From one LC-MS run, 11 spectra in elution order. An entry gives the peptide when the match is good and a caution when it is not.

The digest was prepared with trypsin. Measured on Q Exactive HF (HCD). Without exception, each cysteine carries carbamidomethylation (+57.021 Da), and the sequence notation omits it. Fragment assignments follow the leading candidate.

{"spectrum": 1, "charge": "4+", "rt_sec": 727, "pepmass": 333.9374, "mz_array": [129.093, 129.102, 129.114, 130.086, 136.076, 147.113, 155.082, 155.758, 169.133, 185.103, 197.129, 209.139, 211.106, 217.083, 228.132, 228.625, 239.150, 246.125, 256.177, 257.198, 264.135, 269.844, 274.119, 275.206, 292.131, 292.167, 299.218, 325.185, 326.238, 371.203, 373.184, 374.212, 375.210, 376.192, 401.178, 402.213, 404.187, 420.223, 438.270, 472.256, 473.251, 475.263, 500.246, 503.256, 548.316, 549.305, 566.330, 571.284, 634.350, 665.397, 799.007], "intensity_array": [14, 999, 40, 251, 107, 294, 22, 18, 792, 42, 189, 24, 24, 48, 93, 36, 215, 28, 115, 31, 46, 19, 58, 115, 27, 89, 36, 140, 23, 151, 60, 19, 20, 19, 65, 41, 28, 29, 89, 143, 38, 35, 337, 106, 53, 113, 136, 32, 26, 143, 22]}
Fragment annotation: y1 +K 147.113 | y2 +K 275.206 | y3 +Y 438.270 | y4 +Q 566.330 | y5 +V 665.397 | b2 +VR 256.177 | b3 +D 371.203 | b4 +E 500.246 | b5 +A 571.284 | y1-H2O 129.102 | y1-NH3 130.086 | y2-H2O 257.198 | y4-H2O 548.316 | y4-NH3 549.305 | y8-NH3^2 473.251 | b2-NH3 239.150 | internal PVQ 325.185 | internal RDE 401.178 | internal QYK 420.223 | R immonium 129.114 | Y immonium 136.076
Hits:
1) VRDEAPVQYKK | 99%
Modified residues: none | Mass error: +0.6 ppm | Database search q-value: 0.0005 | Measured neutral mass: 1331.720 Da | Order not fixed by the main ion series: V1-R2

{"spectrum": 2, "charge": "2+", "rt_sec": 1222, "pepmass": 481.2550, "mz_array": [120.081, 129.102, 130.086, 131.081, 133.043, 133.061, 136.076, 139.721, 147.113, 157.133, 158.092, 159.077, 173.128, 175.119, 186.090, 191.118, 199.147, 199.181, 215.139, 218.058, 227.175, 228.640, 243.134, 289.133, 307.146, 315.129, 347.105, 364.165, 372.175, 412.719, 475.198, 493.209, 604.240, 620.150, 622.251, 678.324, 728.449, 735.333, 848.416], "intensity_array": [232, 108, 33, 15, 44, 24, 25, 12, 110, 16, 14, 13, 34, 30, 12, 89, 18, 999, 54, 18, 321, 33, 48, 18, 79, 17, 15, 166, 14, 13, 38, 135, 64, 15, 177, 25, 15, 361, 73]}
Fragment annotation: y1 +K 147.113 | y2 +C 307.146 | y3 +G 364.165 | y4 +E 493.209 | y5 +E 622.251 | y6 +I 735.333 | y7 +L 848.416 | b2 +LL 227.175 | y1-H2O 129.102 | y1-NH3 130.086 | y2-H2O 289.133 | y4-H2O 475.198 | y5-H2O 604.240 | a2 199.181 | internal IE-CO 215.139 | internal GC 218.058 | internal IE 243.134 | internal IEE 372.175 | C(cam) immonium 133.043
Hits:
1) LLIEEGCK | 99%
Modified residues: only the fixed ones | Mass error: +0.4 ppm | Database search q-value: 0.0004 | Measured neutral mass: 960.495 Da | Order not fixed by the main ion series: none

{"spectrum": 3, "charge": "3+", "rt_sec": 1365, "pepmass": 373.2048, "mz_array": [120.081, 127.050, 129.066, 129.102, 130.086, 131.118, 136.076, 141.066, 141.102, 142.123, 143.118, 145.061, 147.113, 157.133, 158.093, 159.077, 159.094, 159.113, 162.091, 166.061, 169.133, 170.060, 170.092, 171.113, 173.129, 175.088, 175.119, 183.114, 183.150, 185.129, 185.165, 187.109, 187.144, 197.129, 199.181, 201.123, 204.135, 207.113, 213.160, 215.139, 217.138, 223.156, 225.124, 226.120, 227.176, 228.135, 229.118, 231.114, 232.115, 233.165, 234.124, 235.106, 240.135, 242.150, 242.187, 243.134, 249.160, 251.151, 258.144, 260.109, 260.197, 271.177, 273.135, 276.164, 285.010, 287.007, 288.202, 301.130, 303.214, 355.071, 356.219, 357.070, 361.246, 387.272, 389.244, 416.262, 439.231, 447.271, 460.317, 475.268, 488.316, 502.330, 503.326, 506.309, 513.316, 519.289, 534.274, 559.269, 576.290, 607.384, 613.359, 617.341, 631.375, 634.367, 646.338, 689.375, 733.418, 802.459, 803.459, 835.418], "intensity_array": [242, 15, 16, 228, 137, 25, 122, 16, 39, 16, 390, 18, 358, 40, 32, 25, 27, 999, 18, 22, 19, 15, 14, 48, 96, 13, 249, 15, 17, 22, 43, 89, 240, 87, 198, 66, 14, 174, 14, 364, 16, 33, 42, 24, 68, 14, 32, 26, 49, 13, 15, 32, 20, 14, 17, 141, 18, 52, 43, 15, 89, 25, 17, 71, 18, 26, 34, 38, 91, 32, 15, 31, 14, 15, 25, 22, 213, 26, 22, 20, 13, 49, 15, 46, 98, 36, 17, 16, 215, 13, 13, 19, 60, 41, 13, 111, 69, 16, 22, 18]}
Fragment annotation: y1 +R 175.119 | y2 +T 276.164 | y3 +Y 439.231 | y4 +H 576.290 | y5 +L 689.375 | y6 +L 802.459 | b2 +SV 187.109 | y1-NH3 158.093 | y4-NH3 559.269 | a2 159.113 | internal ELL 356.219 | Y immonium 136.076
Hits:
1) SVELLHYTR | 99%
Modified residues: none | Mass error: -0.2 ppm | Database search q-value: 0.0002 | Measured neutral mass: 1116.593 Da | Order not fixed by the main ion series: S1-V2

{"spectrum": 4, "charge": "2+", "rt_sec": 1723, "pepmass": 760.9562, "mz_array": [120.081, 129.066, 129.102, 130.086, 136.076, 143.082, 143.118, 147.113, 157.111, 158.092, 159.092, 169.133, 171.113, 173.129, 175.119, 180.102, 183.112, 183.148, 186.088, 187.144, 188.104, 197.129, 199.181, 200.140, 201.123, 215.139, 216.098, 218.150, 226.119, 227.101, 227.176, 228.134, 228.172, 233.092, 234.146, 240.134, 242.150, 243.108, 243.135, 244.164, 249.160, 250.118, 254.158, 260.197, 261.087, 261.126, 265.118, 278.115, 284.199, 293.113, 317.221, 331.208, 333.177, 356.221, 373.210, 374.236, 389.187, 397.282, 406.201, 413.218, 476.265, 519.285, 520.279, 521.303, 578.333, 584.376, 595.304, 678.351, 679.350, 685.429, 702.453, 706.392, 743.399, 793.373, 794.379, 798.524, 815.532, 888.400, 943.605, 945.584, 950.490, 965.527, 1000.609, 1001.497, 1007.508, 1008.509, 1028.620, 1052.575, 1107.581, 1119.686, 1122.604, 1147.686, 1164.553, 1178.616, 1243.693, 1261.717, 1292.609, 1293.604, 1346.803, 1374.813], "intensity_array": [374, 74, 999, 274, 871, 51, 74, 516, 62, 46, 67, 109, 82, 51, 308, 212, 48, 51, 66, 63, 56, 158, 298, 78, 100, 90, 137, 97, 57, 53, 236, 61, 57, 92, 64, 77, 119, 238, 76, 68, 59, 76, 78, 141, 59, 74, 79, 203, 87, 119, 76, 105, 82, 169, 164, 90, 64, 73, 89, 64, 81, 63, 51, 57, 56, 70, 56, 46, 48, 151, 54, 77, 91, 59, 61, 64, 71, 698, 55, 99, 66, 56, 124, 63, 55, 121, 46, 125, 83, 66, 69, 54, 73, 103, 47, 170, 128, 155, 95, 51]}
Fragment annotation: y1 +K 147.113 | y2 +I 260.197 | y3 +G 317.221 | y4 +G 374.236 | y5 +F 521.303 | y6 +G 578.333 | y8 +GA 706.392 | b2 +RP 254.158 | b6 702.453 | b7 +L 815.532 | b10 +GAG 1000.609 | b11 +F 1147.686 | b13 +GG 1261.717 | b14 +I 1374.813 | y1-H2O 129.102 | y1-NH3 130.086 | b3-H2O 373.210 | b13-H2O 1243.693 | a11 1119.686 | a14 1346.803 | internal GAG 186.088 | internal GGI 228.134 | internal LGA 242.150 | internal ILG 284.199 | F immonium 120.081
Hits:
1) RPHVVILGAGFGGIK | 99%
Modified residues: none | Mass error: -0.6 ppm | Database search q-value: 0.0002 | Measured neutral mass: 1519.898 Da | Order not fixed by the main ion series: R1-P2, H3-I6, G8-A9

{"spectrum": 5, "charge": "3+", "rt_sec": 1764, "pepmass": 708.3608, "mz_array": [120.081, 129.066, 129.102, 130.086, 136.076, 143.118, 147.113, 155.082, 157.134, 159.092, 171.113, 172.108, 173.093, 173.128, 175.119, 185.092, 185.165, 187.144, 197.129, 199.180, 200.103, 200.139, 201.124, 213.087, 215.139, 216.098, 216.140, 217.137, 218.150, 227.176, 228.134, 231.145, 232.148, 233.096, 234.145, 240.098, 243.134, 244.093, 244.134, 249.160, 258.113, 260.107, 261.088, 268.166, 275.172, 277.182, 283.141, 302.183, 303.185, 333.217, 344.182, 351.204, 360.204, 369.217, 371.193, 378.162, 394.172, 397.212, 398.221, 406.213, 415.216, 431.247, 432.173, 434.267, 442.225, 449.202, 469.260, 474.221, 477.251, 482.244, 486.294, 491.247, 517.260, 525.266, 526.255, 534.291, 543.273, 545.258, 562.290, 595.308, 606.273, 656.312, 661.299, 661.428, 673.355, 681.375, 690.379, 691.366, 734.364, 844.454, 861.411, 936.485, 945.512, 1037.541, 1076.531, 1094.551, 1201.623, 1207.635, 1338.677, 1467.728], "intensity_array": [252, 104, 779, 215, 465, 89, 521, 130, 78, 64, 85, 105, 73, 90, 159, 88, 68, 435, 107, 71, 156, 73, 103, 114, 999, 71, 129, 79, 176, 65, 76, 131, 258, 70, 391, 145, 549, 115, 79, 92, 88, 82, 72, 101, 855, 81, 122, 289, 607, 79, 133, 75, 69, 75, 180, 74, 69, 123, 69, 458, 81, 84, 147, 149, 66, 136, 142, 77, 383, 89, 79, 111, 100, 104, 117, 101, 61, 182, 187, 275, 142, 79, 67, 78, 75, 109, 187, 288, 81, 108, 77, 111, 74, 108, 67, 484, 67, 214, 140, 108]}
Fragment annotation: y1 +K 147.113 | y2 +S 234.145 | y3 +V 333.217 | y4 +T 434.267 | y6 +KV 661.428 | y8 +CD 936.485 | y9 +T 1037.541 | y10 +G 1094.551 | y11 +L 1207.635 | y12 +M 1338.677 | y13 +E 1467.728 | y13^2 734.364 | b2 +LE 243.134 | b3 +Q 371.193 | b4 +A 442.225 | b5 +T 543.273 | y1-H2O 129.102 | y1-NH3 130.086 | y10-H2O 1076.531 | b5-H2O 525.266 | b5-NH3 526.255 | a2 215.139 | internal TLE 344.182
Hits:
1) LEQATLEMLGTCDKVTVSK | 50%
2) LEQATIEMLGTCDKVTVSK | 50%
Measured neutral mass: 2122.061 Da

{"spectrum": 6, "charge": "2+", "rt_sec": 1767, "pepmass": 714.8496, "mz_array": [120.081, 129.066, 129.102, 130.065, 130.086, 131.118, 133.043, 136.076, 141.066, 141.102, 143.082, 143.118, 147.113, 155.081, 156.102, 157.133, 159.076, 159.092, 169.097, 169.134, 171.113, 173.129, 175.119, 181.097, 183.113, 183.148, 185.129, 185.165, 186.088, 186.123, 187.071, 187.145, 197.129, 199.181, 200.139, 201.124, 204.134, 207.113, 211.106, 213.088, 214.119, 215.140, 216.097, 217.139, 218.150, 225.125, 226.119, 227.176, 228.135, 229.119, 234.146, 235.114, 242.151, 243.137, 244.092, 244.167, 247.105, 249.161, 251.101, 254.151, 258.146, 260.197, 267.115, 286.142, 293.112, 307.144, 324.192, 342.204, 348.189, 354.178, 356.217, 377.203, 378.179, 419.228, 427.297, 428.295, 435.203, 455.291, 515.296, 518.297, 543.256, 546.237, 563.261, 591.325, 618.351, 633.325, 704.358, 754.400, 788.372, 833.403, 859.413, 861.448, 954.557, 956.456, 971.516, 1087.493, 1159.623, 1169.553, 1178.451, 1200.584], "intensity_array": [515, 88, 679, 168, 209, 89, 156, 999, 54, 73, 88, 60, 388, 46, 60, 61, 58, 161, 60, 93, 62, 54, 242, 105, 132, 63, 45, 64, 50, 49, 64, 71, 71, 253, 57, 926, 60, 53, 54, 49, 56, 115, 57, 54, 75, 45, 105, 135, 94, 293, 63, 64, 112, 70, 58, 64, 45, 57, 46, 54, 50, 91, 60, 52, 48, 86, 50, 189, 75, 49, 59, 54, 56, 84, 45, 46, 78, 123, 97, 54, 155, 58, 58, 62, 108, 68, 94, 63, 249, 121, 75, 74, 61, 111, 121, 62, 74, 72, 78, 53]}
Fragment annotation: y1 +K 147.113 | y3 +TE 377.203 | y6 +YTL 754.400 | y8 +SD 956.456 | y9 +M 1087.493 | y10 +L 1200.584 | b2 +EV 229.119 | b3 +L 342.204 | y1-H2O 129.102 | y1-NH3 130.086 | y2-H2O 258.146 | b2-H2O 211.106 | b3-H2O 324.192 | a2 201.124 | Y immonium 136.076
Hits:
1) EVLMSDYTLTEK | 99%
Modified residues: none | Mass error: -0.5 ppm | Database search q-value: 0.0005 | Measured neutral mass: 1427.685 Da | Order not fixed by the main ion series: E1-V2, S5-D6, Y7-L9, T10-E11
Looks chimeric with: DISGLTHGVGWCAPQQGACK (3+), giving y2 307.144 | y3 378.179 | y4 435.203 | y5 563.261 | y7 788.372 | y8 859.413

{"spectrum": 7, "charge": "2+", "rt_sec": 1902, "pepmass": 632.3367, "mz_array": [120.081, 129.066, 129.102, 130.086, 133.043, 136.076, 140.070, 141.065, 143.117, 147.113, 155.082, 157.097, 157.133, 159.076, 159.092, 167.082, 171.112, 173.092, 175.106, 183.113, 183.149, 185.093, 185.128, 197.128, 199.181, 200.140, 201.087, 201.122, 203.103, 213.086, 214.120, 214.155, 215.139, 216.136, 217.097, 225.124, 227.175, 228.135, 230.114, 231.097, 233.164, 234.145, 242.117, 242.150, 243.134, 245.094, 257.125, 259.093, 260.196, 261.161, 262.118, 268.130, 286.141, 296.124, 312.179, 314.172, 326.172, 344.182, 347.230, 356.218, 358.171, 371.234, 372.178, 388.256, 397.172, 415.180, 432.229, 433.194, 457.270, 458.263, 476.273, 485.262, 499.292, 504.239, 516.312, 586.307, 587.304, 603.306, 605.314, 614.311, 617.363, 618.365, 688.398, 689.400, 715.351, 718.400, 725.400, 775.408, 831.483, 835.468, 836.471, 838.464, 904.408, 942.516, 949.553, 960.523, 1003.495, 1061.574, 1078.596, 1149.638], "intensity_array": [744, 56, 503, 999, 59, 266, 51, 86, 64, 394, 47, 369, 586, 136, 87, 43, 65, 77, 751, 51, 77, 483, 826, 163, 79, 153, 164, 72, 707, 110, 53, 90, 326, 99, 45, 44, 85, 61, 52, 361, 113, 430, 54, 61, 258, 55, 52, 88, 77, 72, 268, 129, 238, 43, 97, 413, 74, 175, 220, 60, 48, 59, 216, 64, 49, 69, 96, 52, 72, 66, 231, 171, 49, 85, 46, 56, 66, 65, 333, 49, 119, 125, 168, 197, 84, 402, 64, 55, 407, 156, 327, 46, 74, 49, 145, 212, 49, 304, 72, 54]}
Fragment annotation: y1 +K 147.113 | y2 +S 234.145 | y3 +I 347.230 | y4 +E 476.273 | y5 +E 605.314 | y6 +L 718.400 | y7 +L 831.483 | y8 +E 960.523 | y9 +T 1061.574 | b2 +TT 203.103 | b4 +TE 433.194 | y1-H2O 129.102 | y1-NH3 130.086 | y2-H2O 216.136 | y4-H2O 458.263 | y5-H2O 587.304 | y8-H2O 942.516 | b2-H2O 185.093 | b3-H2O 286.141 | b4-H2O 415.180 | a2 175.106 | internal TEL-H2O 326.172 | internal TEL 344.182 | internal ELL 356.218 | internal LEE 372.178 | internal ELLE 485.262
Hits:
1) TTTELLEEISK | 99%
Modified residues: none | Mass error: -1.4 ppm | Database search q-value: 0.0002 | Measured neutral mass: 1262.659 Da | Order not fixed by the main ion series: none
Looks chimeric with: LAELFATQQLK (2+), giving b2 185.128 | y2 260.196 | b3 314.172 | y3 388.256 | y4 516.312 | y5 617.363 | y6 688.398 | y7 835.468

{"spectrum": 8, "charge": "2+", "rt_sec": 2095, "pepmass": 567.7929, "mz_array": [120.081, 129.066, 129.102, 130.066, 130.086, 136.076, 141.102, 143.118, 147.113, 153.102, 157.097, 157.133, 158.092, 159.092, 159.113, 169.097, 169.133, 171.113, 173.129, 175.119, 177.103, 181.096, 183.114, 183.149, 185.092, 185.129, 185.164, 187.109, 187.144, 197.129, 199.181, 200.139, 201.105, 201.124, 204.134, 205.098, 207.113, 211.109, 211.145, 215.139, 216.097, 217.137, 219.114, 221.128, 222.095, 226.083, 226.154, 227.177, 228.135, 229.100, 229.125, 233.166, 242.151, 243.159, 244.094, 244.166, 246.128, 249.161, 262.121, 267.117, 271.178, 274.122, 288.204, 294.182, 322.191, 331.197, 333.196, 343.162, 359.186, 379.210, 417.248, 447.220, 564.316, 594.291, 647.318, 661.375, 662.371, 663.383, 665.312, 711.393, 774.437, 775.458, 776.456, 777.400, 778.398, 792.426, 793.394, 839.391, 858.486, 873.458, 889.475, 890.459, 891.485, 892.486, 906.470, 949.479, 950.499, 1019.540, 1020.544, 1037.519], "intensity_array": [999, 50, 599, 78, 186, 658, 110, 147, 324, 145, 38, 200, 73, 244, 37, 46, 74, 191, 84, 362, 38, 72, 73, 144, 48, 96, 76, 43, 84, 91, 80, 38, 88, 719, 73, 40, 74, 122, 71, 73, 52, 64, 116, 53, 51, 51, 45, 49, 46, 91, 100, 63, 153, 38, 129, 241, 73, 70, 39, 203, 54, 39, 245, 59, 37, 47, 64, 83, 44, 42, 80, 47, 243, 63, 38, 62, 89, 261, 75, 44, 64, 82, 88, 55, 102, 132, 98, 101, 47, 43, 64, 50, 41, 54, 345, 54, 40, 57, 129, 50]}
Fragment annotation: y1 +R 175.119 | y2 +I 288.204 | y3 +E 417.248 | y4 +F 564.316 | y5 +V 663.383 | y6 +E 792.426 | y7 +N 906.470 | b3 +DIN 343.162 | y1-NH3 158.092 | y2-NH3 271.178 | b2-H2O 211.109 | a2 201.124 | F immonium 120.081
Hits:
1) DINEVFEIR | 99%
Modified residues: none | Mass error: -0.4 ppm | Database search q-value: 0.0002 | Measured neutral mass: 1133.571 Da | Order not fixed by the main ion series: D1-I2

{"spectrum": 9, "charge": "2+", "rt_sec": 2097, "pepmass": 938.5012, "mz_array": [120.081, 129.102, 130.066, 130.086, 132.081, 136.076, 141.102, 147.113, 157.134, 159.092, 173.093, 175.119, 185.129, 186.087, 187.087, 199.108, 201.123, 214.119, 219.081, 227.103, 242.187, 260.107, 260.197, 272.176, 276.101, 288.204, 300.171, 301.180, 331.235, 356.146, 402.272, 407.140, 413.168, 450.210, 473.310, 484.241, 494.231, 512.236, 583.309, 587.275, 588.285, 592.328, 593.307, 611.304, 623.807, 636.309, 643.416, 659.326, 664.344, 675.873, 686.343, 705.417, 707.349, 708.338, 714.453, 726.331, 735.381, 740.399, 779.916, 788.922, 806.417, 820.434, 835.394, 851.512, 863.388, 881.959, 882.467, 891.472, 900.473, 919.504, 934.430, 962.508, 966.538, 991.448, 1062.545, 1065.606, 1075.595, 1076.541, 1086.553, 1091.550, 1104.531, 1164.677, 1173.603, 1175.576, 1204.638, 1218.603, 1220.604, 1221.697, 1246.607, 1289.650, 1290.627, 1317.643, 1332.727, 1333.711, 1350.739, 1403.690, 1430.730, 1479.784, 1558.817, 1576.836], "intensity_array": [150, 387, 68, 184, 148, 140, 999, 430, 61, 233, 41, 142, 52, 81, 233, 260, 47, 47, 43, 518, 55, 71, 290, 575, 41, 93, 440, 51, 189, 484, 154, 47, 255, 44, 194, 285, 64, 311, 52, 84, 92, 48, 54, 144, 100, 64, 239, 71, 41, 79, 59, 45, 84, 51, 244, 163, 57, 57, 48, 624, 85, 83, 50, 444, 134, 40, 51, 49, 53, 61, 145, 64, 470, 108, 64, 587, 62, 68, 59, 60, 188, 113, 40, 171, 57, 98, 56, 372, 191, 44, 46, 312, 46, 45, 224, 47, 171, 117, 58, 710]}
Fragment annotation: y1 +K 147.113 | y2 +L 260.197 | y3 +A 331.235 | y4 +A 402.272 | y5 +A 473.310 | y7 +GI 643.416 | y8 +A 714.453 | y9 +H 851.512 | y10 +D 966.538 | y11 +V 1065.606 | y12 +V 1164.677 | y13 +G 1221.697 | y14 +E 1350.739 | y14^2 675.873 | y15 +E 1479.784 | y15^2 740.399 | y16 +P 1576.836 | y16^2 788.922 | y17^2 +W 881.959 | b2 +LW 300.171 | b13 1403.690 | y1-H2O 129.102 | y1-NH3 130.086 | y2-H2O 242.187 | y14-H2O 1332.727 | y14-NH3 1333.711 | y16-H2O 1558.817 | y16-H2O^2 779.916 | a2 272.176 | internal IA-CO 157.134 | internal IA 185.129 | internal PE-CO 199.108 | internal AAA 214.119 | internal PE 227.103 | internal PEE 356.146 | internal PEEG 413.168 | internal PEEGV 512.236 | internal PEEGVV 611.304 | W immonium 159.092 | y17^2 M+1 882.467
Hits:
1) LWPEEGVVDHAGIAAALK | 99%
Modified residues: none | Mass error: -0.6 ppm | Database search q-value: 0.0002 | Measured neutral mass: 1874.988 Da | Order not fixed by the main ion series: G12-I13

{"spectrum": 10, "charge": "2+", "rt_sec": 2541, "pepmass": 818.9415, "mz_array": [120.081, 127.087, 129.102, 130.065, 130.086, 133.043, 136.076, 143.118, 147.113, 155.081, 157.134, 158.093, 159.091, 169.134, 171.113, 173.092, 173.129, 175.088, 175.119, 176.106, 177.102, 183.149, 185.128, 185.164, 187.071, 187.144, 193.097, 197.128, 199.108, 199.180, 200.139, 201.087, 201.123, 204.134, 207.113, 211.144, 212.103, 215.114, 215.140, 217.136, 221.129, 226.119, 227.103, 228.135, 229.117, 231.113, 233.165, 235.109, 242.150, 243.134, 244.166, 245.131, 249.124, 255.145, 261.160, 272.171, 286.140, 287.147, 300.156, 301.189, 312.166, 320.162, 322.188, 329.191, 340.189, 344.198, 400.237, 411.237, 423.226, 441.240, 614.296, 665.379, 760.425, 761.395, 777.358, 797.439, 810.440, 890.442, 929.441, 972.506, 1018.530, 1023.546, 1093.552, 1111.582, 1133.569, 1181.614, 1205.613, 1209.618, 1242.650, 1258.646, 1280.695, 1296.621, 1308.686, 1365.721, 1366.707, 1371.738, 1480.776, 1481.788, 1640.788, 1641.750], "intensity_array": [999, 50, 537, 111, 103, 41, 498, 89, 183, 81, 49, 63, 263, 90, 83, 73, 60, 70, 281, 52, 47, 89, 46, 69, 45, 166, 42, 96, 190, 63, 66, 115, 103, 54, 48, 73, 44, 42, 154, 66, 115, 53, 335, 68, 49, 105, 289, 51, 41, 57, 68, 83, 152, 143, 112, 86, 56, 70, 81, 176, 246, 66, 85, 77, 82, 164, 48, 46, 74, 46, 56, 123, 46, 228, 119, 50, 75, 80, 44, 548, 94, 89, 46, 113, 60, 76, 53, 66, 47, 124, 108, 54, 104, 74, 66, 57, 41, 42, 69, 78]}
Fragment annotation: y1 +R 175.119 | y2 +P 272.171 | y3 +G 329.191 | y8 972.506 | b2 +FT 249.124 | b5 +LFR 665.379 | b8 +PFN 1023.546 | b9 +W 1209.618 | b10 +V 1308.686 | b11 +G 1365.721 | y1-NH3 158.093 | y2-NH3 255.145 | y3-NH3 312.166 | y4-NH3 411.237 | y9-NH3 1111.582 | y10-NH3 1258.646 | y11-NH3 1371.738 | b2-H2O 231.113 | b3-H2O 344.198 | a2 221.129 | a10 1280.695 | prec-NH3^2 810.440 | F immonium 120.081 | W immonium 159.091
Hits:
1) FTLFRPFNWVGPR | 99%
Modified residues: none | Mass error: +0.6 ppm | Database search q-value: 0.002 | Measured neutral mass: 1635.868 Da | Order not fixed by the main ion series: F1-T2, L3-R5, P6-N8

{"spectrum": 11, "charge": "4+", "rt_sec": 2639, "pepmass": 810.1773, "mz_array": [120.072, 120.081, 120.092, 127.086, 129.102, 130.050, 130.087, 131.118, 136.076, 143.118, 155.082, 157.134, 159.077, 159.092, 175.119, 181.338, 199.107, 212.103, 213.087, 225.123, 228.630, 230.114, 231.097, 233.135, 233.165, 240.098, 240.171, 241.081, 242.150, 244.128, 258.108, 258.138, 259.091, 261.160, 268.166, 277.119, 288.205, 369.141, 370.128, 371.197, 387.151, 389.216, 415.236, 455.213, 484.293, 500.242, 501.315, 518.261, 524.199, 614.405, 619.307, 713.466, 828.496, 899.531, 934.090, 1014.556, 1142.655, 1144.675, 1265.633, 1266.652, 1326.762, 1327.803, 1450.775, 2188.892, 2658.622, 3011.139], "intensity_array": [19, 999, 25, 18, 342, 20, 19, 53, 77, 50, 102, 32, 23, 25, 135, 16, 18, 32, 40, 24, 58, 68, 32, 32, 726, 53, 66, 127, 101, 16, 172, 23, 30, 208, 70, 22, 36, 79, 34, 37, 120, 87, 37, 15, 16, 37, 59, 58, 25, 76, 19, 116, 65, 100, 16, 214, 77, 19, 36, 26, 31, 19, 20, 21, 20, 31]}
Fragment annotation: y1 +R 175.119 | y2 +L 288.205 | y4 +NV 501.315 | y5 +I 614.405 | y6 +V 713.466 | y7 +D 828.496 | y8 +A 899.531 | y9 +D 1014.556 | y10 +K 1142.655 | y12 +AI 1326.762 | b2 +FL 261.160 | b3 +Q 389.216 | b4 +E 518.261 | y4-NH3 484.293 | a2 233.165 | internal PG-CO 127.086 | internal PG 155.082 | internal QE-CO 230.114 | internal EE-CO 231.097 | internal QE-H2O 240.098 | internal EE-H2O 241.081 | internal LQ 242.150 | internal KD 244.128 | internal QE 258.108 | internal EE 259.091 | internal PGI 268.166 | internal QEE-H2O 369.141 | internal QEE 387.151 | internal PGIF 415.236 | F immonium 120.081
Hits:
1) FLQEEPGIFVHDRVEDAIKDADVINVLR | 90%
Modified residues: none | Mass error: -0.9 ppm | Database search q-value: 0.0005 | Measured neutral mass: 3236.680 Da | Order not fixed by the main ion series: F1-L2, E5-D16, A17-I18, N25-V26